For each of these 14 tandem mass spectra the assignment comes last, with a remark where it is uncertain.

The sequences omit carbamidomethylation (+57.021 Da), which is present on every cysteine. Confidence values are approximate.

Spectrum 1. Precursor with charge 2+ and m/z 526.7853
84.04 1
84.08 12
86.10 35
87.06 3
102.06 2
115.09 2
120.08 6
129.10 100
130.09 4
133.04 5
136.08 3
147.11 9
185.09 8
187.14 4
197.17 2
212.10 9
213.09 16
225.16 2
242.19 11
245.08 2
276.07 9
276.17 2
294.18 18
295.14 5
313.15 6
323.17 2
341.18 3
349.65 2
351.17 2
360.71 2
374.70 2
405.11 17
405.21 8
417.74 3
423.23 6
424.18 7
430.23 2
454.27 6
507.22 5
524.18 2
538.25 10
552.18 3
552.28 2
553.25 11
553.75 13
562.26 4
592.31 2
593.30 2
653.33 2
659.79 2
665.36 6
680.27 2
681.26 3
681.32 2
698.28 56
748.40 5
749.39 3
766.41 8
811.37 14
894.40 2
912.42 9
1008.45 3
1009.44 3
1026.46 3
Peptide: no confident match

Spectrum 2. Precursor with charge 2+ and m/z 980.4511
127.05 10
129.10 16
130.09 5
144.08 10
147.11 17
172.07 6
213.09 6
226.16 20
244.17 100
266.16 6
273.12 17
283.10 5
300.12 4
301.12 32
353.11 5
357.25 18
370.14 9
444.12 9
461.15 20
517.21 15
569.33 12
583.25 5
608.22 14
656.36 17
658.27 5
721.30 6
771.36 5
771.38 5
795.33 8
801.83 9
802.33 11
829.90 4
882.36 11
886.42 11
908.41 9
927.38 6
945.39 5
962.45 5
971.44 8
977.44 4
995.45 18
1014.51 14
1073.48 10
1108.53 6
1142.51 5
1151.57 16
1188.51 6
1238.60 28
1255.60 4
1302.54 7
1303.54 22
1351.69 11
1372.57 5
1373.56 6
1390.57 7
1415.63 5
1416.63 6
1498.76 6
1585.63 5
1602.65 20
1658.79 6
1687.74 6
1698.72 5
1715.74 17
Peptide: no peptide assigned

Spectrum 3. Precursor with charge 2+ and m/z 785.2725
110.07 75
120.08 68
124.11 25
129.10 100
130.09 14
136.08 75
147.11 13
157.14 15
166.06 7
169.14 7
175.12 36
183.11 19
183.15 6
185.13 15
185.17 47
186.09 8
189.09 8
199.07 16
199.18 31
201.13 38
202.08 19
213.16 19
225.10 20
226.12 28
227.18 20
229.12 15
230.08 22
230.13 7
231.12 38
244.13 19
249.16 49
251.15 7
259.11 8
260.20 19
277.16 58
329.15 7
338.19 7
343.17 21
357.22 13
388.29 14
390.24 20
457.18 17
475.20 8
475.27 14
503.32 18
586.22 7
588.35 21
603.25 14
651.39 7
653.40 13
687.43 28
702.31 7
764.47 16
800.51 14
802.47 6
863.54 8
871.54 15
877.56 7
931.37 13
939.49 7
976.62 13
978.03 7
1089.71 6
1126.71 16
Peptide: no peptide assigned

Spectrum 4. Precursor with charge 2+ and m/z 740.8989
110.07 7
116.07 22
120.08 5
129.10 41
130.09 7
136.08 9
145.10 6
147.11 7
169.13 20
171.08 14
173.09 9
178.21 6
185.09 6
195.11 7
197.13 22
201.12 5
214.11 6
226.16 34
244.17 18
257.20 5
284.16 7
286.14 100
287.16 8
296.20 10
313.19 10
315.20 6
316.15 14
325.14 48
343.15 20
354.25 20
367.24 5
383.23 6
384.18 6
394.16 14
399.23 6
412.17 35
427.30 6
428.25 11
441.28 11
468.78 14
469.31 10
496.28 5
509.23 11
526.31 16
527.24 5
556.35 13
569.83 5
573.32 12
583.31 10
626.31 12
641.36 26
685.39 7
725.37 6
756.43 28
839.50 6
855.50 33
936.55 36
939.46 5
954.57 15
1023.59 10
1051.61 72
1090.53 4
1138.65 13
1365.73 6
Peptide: no confident match

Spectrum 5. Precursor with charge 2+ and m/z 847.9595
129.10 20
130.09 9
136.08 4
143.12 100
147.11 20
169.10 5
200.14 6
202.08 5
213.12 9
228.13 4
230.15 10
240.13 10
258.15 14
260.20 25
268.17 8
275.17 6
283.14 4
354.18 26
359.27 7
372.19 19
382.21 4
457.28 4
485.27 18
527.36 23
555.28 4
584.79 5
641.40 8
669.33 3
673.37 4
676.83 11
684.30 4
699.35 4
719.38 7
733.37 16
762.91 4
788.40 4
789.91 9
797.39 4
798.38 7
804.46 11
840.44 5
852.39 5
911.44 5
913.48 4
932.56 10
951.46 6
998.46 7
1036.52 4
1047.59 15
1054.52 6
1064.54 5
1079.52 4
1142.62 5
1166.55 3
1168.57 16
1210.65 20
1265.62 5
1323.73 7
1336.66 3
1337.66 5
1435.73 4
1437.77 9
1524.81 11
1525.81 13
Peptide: unidentified

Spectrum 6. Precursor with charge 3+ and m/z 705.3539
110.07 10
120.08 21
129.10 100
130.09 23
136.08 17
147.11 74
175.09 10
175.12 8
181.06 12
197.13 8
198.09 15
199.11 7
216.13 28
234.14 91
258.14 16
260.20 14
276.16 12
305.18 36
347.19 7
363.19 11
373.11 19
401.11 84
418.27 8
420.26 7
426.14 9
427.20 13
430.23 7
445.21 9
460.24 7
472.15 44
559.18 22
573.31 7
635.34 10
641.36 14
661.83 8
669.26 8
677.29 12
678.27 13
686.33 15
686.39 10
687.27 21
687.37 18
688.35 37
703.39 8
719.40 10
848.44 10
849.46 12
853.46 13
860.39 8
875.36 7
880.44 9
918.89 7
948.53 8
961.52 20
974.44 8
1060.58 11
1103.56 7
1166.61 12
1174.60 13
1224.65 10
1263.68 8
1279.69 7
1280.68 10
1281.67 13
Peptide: unknown

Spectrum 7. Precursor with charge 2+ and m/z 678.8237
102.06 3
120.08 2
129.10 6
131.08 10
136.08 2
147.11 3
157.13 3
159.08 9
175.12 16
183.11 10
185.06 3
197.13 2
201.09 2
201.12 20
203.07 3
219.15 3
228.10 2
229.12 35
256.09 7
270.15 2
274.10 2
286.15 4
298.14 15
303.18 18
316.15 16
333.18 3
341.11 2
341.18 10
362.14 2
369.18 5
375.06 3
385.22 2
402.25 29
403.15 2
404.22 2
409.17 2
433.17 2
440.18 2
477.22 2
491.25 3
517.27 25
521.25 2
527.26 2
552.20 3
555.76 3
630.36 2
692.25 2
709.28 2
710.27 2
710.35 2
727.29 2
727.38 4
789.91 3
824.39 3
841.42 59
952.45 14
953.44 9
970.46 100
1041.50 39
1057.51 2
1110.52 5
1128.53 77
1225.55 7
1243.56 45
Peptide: no peptide assigned

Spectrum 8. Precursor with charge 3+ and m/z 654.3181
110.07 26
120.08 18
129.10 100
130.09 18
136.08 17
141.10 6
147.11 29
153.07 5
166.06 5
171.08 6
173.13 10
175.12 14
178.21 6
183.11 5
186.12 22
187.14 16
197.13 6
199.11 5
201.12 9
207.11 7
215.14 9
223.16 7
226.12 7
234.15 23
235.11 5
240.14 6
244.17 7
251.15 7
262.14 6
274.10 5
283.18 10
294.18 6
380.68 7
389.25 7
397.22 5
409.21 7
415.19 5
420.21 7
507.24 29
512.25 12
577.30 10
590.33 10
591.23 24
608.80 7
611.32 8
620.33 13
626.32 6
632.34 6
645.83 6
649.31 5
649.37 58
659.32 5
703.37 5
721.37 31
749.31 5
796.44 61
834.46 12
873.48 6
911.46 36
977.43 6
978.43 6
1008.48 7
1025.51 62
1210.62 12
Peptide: no reliable match

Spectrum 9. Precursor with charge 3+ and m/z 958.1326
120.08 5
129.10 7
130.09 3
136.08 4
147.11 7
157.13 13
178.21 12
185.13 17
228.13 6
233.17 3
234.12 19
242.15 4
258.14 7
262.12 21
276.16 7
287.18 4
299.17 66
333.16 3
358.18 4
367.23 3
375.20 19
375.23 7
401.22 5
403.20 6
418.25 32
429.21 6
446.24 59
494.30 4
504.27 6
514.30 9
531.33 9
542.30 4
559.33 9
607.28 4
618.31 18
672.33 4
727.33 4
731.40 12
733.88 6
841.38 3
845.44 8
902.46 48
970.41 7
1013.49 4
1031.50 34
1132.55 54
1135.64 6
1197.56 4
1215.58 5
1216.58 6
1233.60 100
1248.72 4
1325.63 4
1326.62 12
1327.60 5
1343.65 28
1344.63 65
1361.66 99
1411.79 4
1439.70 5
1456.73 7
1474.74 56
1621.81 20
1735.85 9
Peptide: QAS[+79.9663]RNTSKAINFIQTTEGNLNEVEK (uncertain); QASRNT[+79.9663]SKAINFIQTTEGNLNEVEK (outside chance); QASRNTS[+79.9663]KAINFIQTTEGNLNEVEK (outside chance)
The peaks do not settle the modification site.
Identified fragments (best match):
imm F 120.08
y1-H2O 129.10
y1-NH3 130.09
y1 147.11
AI-CO internal 157.13
AI internal 185.13
IN internal 228.13
NF-CO internal 234.12
IQ internal 242.15
y2-H2O 258.14
NF internal 262.12
y2 276.16
SKA internal 287.18
AIN internal 299.17
INF internal 375.20
y3 375.23
AINF internal 446.24
y4 504.27
y5 618.31
y12-H2O^2 672.33
y6 731.40
y7 845.44
y8 902.46
y9-H2O 1013.49
y9 1031.50
y10 1132.55
y11-H2O 1215.58
y11-NH3 1216.58
y11 1233.60
y12-H2O 1343.65
y12-NH3 1344.63
y12 1361.66
y13-H2O 1456.73
y13 1474.74
y14 1621.81
y15 1735.85

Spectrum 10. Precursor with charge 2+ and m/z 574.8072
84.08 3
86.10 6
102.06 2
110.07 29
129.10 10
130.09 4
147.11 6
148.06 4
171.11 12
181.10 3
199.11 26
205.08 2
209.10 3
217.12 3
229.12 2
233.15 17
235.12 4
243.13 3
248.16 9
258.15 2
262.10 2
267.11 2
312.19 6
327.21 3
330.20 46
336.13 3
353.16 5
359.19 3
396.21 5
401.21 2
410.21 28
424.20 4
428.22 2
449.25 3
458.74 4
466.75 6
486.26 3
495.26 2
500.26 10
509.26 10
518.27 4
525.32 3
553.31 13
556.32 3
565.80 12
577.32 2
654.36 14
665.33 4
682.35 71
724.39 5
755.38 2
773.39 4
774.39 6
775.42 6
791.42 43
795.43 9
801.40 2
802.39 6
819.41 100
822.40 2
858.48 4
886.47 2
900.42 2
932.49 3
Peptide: none found

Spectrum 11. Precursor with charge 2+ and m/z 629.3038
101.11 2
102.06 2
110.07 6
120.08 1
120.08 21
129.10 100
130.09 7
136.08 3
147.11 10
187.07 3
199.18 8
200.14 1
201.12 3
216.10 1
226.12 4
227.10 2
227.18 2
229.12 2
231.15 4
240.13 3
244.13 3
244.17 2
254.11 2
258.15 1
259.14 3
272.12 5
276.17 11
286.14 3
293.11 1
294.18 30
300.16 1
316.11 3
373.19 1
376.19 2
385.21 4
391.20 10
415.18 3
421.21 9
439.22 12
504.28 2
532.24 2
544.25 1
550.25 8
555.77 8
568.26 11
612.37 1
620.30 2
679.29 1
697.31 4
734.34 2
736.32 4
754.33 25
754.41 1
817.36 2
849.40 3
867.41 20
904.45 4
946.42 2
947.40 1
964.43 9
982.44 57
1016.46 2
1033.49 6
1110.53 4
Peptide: no confident match

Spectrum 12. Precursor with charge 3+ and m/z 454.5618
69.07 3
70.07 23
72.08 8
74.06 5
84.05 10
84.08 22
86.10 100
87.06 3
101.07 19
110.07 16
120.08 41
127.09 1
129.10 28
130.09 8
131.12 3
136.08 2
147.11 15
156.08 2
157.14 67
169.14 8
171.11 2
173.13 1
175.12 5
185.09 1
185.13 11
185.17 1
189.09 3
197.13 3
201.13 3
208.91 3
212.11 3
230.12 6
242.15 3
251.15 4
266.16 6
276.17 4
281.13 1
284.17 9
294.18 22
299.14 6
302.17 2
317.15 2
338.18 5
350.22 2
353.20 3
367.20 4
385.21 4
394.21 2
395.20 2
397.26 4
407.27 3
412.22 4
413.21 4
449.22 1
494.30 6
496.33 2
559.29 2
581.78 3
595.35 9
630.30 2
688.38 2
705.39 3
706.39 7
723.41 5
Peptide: NPIFKS[+79.9663]TSLFK (probable); NPIFKST[+79.9663]SLFK (outside chance)
The peaks do not settle the modification site.
PTMs: phosphorylation on S6; Matched intensity: 53%; Backbone bonds with an ion: 6 of 10
Identified fragments (best match):
imm P 70.07
y1^2 74.06
imm K-NH3 84.08
imm L/I 86.10
a1 87.06
imm F 120.08
y1-H2O 129.10
y1-NH3 130.09
y1 147.11
SL-CO internal 173.13
TS internal 189.09
SL internal 201.13
b2 212.11
y2-H2O 276.17
y2 294.18
TSL internal 302.17
y3 407.27
y4 494.30
y5 595.35

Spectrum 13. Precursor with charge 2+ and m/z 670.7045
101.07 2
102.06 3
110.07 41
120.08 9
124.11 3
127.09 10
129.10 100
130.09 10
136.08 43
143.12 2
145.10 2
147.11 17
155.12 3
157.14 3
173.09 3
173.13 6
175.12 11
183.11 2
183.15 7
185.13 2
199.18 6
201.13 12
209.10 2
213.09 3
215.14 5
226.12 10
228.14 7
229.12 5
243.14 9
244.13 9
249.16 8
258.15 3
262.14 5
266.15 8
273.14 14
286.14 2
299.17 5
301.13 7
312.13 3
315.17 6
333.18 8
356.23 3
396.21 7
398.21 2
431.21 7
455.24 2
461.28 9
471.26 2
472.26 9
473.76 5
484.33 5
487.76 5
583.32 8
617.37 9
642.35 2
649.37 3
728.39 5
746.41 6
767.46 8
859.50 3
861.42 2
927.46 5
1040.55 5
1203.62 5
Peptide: no reliable match

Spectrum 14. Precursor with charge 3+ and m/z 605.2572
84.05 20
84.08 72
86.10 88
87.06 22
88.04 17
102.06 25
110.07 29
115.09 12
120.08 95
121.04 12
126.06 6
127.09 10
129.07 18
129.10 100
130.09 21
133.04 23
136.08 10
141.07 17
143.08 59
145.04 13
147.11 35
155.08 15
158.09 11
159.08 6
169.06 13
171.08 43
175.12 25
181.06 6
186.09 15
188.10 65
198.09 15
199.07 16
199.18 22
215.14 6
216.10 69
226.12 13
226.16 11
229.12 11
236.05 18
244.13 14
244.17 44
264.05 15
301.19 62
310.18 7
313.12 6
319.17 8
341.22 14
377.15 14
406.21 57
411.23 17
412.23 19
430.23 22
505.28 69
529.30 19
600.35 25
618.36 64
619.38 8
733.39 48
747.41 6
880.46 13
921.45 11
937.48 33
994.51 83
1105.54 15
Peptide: unknown

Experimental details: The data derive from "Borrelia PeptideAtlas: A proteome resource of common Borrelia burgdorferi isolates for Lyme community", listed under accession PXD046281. Sample from Borreliella burgdorferi.